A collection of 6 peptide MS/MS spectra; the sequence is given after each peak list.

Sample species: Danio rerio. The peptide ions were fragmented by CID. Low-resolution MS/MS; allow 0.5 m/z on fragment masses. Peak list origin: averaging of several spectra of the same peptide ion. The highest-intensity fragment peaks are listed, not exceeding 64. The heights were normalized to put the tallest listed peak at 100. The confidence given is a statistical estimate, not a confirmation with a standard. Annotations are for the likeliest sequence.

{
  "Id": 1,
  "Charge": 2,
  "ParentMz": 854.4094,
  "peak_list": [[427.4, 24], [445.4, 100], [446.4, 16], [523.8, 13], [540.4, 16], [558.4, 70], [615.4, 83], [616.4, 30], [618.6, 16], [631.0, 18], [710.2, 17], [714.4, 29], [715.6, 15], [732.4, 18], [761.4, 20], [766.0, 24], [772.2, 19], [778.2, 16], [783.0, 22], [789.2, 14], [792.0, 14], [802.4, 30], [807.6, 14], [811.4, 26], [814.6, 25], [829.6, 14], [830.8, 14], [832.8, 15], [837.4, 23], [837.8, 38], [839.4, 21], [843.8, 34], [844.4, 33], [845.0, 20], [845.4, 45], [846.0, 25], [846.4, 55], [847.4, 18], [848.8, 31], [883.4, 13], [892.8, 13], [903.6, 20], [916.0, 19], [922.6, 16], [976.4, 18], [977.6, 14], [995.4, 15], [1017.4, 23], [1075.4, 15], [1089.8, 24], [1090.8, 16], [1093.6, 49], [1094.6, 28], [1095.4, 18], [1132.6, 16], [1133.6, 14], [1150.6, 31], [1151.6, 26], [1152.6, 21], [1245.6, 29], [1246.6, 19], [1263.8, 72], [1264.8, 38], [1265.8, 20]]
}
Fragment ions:
y5	445.4
y7	615.4
b11	1263.8
y6	558.4
b9	1093.6
b11 13C	1264.8
b10	1150.6
y7 13C	616.4
b11-H2O	1245.6
b6-H2O or y8	714.4
b9 13C	1094.6
b10 13C	1151.6
y11	1089.8
y5-H2O	427.4
b11-H2O 13C	1246.6
b8-H2O or y10	976.4
b6	732.4
b10-H2O	1132.6
y11 13C	1090.8
y5 13C	446.4
y6-H2O	540.4
b10-H2O 13C	1133.6
What it could be:
1) TDC(cam)EILMMVGLPGSGK [90%]
Chemical formula: C71H122N18O24S3

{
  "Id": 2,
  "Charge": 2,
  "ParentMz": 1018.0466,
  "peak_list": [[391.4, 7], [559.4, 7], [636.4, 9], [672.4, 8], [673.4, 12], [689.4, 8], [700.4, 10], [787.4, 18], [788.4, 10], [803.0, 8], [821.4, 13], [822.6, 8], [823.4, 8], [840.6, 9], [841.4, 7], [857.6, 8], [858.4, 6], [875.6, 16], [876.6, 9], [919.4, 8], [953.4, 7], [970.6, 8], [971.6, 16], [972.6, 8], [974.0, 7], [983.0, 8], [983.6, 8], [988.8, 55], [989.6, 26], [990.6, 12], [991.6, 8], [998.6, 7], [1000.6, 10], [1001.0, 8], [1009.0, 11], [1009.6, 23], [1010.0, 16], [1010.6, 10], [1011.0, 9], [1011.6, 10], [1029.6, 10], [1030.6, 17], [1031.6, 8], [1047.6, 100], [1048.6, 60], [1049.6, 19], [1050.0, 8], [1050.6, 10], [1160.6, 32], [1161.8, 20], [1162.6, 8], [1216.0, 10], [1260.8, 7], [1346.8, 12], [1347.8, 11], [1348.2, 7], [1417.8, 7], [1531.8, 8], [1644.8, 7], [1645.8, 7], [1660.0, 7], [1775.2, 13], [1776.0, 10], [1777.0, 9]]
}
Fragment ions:
y9	1047.6
y9 13C	1048.6
b9	988.8
y10	1160.6
y9-NH3	1030.6
b8	875.6
b9-NH3	971.6
y7	821.4
b16	1775.2
y12	1346.8
precursor-H2O 2+	1009.0
y12 13C	1347.8
b16 13C	1776.0
y9-H2O	1029.6
b13 2+ or y13-H2O 2+	700.4
b8 13C	876.6
y5	636.4
y9-NH3 13C	1031.6
y7 13C	822.6
b8-H2O	857.6
b9-H2O	970.6
b6	689.4
b6-NH3	672.4
b9-NH3 13C	972.6
y14	1531.8
b15	1660.0
y15	1644.8
b3	391.4
y15 13C	1645.8
y13	1417.8
What it could be:
1) YKVLNASVIPEGQFIDNK [99%]
Chemical formula: C93H147N23O28

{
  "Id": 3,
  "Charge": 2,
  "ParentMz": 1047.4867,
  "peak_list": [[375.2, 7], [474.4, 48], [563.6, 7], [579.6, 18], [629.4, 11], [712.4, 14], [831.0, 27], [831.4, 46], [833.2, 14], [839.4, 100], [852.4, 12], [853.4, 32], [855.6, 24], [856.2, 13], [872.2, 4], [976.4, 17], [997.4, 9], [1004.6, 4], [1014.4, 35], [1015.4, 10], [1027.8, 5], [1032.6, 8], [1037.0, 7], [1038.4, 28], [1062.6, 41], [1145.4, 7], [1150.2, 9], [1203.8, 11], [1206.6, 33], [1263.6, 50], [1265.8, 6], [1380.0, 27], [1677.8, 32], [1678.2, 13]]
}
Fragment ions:
y16 2+	839.4
y12	1263.6
y4	474.4
b7	831.4
y9	1062.6
b10-H2O	1014.4
y11	1206.6
y16	1677.8
precursor-H2O 2+	1038.4
y7	852.4
b5	629.4
b10-H2O 13C	1015.4
b10	1032.6
y3	375.2
a10	1004.6
What it could be:
1) WTEPDSDGGSPITNYVVEK [90%]
Chemical formula: C92H136N22O34

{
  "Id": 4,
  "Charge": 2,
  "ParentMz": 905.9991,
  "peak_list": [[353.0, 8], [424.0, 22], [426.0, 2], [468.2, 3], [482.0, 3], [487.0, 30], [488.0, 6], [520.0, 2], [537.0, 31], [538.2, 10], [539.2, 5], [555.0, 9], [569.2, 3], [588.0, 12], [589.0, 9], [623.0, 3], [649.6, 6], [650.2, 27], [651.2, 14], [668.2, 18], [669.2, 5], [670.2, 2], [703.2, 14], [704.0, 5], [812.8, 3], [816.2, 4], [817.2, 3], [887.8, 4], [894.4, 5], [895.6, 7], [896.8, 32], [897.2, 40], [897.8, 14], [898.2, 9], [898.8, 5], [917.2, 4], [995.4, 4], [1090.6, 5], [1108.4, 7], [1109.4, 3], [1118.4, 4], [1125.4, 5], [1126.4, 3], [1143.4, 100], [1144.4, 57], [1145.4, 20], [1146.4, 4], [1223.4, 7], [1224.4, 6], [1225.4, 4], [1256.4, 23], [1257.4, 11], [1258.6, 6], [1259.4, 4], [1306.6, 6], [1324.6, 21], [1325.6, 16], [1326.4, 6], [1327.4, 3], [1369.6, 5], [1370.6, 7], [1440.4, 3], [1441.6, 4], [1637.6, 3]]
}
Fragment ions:
y10	1143.4
y10 13C	1144.4
precursor-H2O 2+	897.2
b6-H2O	537.0
y4	487.0
b7-H2O	650.2
y11	1256.4
b5-H2O	424.0
b13	1324.6
b7	668.2
b13 13C	1325.6
y6	703.2
b7-H2O 13C	651.2
y5	588.0
y11 13C	1257.4
b6	555.0
b4-H2O	353.0
b11	1108.4
b12	1223.4
y4 13C	488.0
b12 13C	1224.4
b13-H2O	1306.6
y10-H2O	1125.4
b11-H2O	1090.6
y12	1369.6
b7 13C	669.2
b9	894.4
y8	917.2
y13 13C	1441.6
b10	995.4
y7	816.2
y13	1440.4
b11 13C	1109.4
y15 2+	812.8
What it could be:
1) SVALAILPETLDTPTNR [99%]
Chemical formula: C79H135N21O27

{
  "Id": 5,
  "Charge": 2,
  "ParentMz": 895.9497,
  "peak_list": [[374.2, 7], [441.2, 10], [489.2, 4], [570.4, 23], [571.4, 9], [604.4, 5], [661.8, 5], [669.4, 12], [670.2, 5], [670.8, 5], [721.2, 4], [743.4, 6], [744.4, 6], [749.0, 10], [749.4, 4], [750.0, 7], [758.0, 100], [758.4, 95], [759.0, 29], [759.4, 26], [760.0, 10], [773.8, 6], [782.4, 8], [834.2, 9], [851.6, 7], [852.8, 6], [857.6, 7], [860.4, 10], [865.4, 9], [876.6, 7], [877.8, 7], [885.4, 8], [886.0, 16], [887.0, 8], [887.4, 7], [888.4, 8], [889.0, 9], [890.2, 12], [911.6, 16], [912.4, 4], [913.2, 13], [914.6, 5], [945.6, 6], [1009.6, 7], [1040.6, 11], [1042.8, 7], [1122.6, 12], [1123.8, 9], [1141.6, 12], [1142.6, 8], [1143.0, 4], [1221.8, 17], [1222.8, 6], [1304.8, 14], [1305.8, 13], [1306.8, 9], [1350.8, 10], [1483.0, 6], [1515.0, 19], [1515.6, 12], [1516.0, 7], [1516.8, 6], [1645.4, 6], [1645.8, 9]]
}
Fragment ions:
y12 2+	758.0
y4	570.4
y12	1515.0
b10	1221.8
y7	911.6
y10	1304.8
y10 13C	1305.8
b9	1122.6
y5	669.4
y9	1141.6
y8	1040.6
y12-H2O 2+	749.0
b11	1350.8
y3	441.2
y4 13C	571.4
y9 13C	1142.6
y6	782.4
b8	1009.6
b3	374.2
b10 13C	1222.8
y7 13C	912.4
What it could be:
1) YLPIYTEEIVEMYK [99%]
Chemical formula: C85H127N15O25S

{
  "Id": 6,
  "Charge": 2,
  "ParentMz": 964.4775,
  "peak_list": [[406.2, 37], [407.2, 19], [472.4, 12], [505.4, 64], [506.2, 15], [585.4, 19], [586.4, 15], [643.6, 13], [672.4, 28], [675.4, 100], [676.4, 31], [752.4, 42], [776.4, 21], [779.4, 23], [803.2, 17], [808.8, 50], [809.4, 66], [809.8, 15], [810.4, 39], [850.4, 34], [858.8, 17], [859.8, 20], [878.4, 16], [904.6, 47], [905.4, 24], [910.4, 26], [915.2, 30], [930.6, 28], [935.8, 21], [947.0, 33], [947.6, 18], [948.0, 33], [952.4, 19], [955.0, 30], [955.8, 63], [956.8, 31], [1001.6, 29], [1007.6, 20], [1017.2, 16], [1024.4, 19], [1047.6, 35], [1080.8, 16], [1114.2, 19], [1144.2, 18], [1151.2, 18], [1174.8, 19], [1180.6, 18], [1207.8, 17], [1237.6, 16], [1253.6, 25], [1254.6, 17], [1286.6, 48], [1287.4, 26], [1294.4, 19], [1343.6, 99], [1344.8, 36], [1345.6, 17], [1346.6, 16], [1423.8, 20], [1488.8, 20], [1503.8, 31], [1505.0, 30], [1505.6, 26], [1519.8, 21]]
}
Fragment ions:
y6	675.4
y14	1343.6
y4	505.4
precursor-H2O 2+	955.8
y16 2+	808.8
y13	1286.6
y9	904.6
y15 2+	752.4
y3	406.2
y6 13C	676.4
y15	1503.8
y18 2+	915.2
y15 13C	1505.0
y14 2+	672.4
y13 13C	1287.4
b9	910.4
b13	1253.6
y9 13C	905.4
b15	1423.8
b10-NH3	1007.6
b5	585.4
b13 13C	1254.6
y4 13C	506.2
What it could be:
1) VLVIC(cam)GPGNNGGDGLVC(cam)AR [99%]
Chemical formula: C79H134N26O26S2